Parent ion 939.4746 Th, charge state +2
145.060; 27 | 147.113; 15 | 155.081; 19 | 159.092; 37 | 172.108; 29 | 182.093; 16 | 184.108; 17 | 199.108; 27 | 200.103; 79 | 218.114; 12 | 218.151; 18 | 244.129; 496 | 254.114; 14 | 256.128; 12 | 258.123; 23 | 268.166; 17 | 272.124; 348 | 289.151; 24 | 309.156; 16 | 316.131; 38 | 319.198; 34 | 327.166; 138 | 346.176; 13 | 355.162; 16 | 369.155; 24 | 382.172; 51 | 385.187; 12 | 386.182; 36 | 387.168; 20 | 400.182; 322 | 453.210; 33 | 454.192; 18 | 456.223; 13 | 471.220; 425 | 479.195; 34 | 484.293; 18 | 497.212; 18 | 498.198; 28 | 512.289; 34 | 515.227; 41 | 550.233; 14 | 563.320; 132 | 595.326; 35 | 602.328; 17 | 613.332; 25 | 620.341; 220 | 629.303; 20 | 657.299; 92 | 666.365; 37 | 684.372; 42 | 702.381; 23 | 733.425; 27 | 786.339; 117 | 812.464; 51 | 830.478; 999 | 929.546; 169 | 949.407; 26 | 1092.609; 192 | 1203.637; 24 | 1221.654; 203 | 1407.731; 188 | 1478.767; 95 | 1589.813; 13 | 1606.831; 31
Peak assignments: 145.060 is a1; 147.113 is y1; 155.081 is internal-GP; 159.092 is imm W; 172.108 is internal-QA-CO; 200.103 is internal-QA; 218.151 is y2; 244.129 is a2; 254.114 is b2-H2O; 258.123 is internal-AW; 268.166 is internal-PLG; 272.124 is b2; 316.131 is internal-WE; 319.198 is y3; 346.176 is internal-PFT; 369.155 is internal-AWE-H2O; 382.172 is b3-H2O; 386.182 is internal-QAW; 387.168 is internal-AWE; 400.182 is b3; 453.210 is b4-H2O; 454.192 is b4-NH3; 471.220 is b4; 479.195 is internal-WEY; 512.289 is internal-PLGPF; 515.227 is internal-QAWE; 550.233 is internal-AWEY; 563.320 is y5; 602.328 is y6-H2O; 613.332 is internal-PLGPFT; 620.341 is y6; 629.303 is a5; 657.299 is b5; 733.425 is y7; 786.339 is b6; 812.464 is y8-H2O; 830.478 is y8; 929.546 is y9; 949.407 is b7; 1092.609 is y10; 1203.637 is y11-H2O; 1221.654 is y11; 1407.731 is y12; 1478.767 is y13; 1589.813 is y14-NH3; 1606.831 is y14
Interpretation: [Carbamidomethyl]-DVQAWEYVPLGPFTAK
Posterior probability: 65%
Other contenders: D[Carbamidomethyl]VQAWEYVPLGPFTAK (5%); other (30%)

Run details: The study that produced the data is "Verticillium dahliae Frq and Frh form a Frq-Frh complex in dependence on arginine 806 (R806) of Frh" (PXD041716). Origin (species): Verticillium dahliae JR2. Sample conditions: strain: JR2; material: mycelium; medium: simulated xylem medium; time: 2 days; extract: GFP pull-down eluate. Peptides were produced with trypsin as the protease. The instrument was Q Exactive HF. The software merged each recognised isotope cluster into one peak at charge 1.